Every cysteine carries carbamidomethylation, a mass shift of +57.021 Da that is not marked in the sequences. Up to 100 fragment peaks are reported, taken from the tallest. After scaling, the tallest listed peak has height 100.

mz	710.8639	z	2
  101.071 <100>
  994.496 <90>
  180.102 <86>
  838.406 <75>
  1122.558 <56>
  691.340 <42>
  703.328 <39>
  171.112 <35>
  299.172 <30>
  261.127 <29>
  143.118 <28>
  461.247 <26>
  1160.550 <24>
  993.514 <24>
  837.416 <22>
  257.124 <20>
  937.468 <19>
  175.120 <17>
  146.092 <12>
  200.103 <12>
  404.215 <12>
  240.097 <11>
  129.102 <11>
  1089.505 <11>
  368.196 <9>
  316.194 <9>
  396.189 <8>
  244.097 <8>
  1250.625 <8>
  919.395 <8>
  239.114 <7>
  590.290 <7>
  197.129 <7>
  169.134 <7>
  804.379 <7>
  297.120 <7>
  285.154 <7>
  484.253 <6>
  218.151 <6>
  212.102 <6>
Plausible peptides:
- VAQQGVFTQ(deam)GSAAR (very high)
Mods: deamidation on Q9
Chemical formula: C60H97N19O21
Calculated monoisotopic mass: 1419.7106 Da
Mass error: +1.8 ppm
Bond coverage: 9 of 13
From protein: Trigger factor (tig, A0AAD3X5Z6)
Position in protein: 273-286
Order not shown by the fragments: V1-A2, G10-A13
Ions assigned:
101.071 imm. Q
143.118 a2
171.112 b2
175.120 y1
200.103 int(AQ)
257.124 int(QQ)
285.154 int(QGV)
299.172 b3
461.247 y5
484.253 b5
590.290 y6
691.340 y7
838.406 y8
937.468 y9
994.496 y10
1122.558 y11
1250.625 y12

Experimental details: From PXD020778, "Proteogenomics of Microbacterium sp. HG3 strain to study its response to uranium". Source species: Microbacterium sp. Conditions of this sample: strain: HG3. Proteolysis was carried out with trypsin. Instrument: Q Exactive HF.